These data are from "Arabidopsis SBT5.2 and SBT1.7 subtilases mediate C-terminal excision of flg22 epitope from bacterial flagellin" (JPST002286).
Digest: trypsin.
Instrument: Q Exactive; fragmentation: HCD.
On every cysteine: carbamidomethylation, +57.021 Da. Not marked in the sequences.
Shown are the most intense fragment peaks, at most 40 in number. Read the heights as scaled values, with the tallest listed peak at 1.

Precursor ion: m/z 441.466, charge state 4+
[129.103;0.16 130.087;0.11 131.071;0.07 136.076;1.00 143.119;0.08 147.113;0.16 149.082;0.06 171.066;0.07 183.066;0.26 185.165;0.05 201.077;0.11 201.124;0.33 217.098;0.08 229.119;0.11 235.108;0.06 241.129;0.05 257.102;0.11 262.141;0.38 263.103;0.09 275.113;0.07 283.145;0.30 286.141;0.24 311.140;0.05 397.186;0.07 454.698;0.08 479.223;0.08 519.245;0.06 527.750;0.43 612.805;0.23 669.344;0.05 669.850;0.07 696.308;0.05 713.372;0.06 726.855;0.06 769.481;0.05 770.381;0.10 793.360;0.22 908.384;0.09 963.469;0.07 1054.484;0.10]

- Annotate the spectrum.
  * 147.113 = y1
* 262.141 = y2
* 479.223 = y8^2
* 1054.484 = y9
* 527.750 = y9^2
* 612.805 = y11^2
* 669.344 = y12^2
* 726.855 = y13^2
* 311.140 = b2
* 129.103 = y1-H2O
* 130.087 = y1-NH3
* 283.145 = a2
* 201.124 = internal-DL-CO
* 229.119 = internal-DL
* 235.108 = internal-FD-CO
* 263.103 = internal-FD
* 286.141 = internal-DLG
* 136.076 = imm. Y
* 669.850 = y12^2 13C

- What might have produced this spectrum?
  YFDLGLPHRDATDDK, probability 99%

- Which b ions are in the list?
  b2.

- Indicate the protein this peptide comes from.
  Cytosolic isocitrate dehydrogenase [NADP] (CICDH, Q9SRZ6, Arabidopsis thaliana), residues 43 to 57 (shared; other genes: 7).